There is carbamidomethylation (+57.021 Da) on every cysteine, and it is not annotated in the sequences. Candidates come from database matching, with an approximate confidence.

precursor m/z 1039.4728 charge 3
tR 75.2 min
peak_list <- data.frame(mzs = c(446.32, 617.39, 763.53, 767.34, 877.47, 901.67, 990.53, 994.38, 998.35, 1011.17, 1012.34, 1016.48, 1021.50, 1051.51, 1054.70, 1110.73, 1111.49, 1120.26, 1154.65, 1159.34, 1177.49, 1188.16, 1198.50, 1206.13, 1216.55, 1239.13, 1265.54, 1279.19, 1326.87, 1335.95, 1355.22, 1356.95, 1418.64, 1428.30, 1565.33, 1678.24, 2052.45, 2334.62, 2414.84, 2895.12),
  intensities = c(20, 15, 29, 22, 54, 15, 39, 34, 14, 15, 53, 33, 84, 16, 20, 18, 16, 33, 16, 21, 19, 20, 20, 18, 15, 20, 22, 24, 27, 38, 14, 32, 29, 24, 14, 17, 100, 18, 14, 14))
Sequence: GFNGGGLNMGGFDNGGLNTDGFN[+0.9840]GGGLNTGGLR with an M+1 precursor
Posterior probability: 60%
Close rivals: none in contention
Neutral mass: 3115.397 Da (M+1 peak)
Annotated peaks: 617.39: y6, 767.34: y16-NH3^2 or y16-H2O^2, 877.47: a10, 901.67: y10, 998.35: y11-H2O, 1016.48: y11, 1335.95: y14, 1418.64: y15-H2O

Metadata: organism=Nephila pilipes. Conditions of this sample: material: dragline silk. Proteolytic enzyme: trypsin. Instrument | LTQ Orbitrap. MS2 resolution: low (0.5 m/z tolerance).